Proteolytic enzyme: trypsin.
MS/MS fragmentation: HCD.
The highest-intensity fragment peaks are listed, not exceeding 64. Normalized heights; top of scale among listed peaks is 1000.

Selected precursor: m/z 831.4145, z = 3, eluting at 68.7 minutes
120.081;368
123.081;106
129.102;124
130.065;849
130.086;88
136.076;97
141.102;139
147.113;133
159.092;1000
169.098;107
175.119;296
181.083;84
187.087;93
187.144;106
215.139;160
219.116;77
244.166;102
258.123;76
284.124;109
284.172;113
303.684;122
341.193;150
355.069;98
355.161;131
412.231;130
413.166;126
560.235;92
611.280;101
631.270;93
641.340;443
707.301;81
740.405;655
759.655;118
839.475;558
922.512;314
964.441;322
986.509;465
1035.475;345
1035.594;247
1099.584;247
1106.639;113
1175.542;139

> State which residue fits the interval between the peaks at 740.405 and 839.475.
Subtraction gives 99.070, which matches the residue mass of valine (V) (99.068).

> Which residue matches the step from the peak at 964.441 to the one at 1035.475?
Gap of 71.034 observed, consistent with residue mass 71.037 for alanine (A).

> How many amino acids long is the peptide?
Peptide length = 23 residues.

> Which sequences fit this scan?
APGEEFFSVAWTALM(+15.99)VVTQAGHK [almost certain, 99%]

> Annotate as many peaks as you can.
147.113 y1 | 284.172 y2 | 341.193 y3 | 412.231 y4 | 641.340 y6 | 740.405 y7 | 839.475 y8 | 986.509 y9 | 1099.584 y10 | 169.098 b2 | 355.161 b4 | 631.270 b6 | 964.441 b9 | 1035.475 b10 | 129.102 y1-H2O | 130.086 y1-NH3 | 922.512 y9-CH4SO | 1035.594 y10-CH4SO | 1106.639 y11-CH4SO | 141.102 a2 | 258.123 AW internal | 284.124 PGE internal | 413.166 PGEE internal | 560.235 PGEEF internal | 707.301 PGEEFF internal | 120.081 imm F | 159.092 imm W

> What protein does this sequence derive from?
Leucine-rich repeat and WD repeat-containing protein 1 (LRWD1, Q9UFC0, Homo sapiens), residues 337 to 359.

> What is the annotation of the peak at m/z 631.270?
mz=631.270; ion=b6; description=the first 6 residues (APGEEF), charge 1+

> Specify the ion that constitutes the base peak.
The peak at m/z 159.092 is imm W: the immonium ion of tryptophan.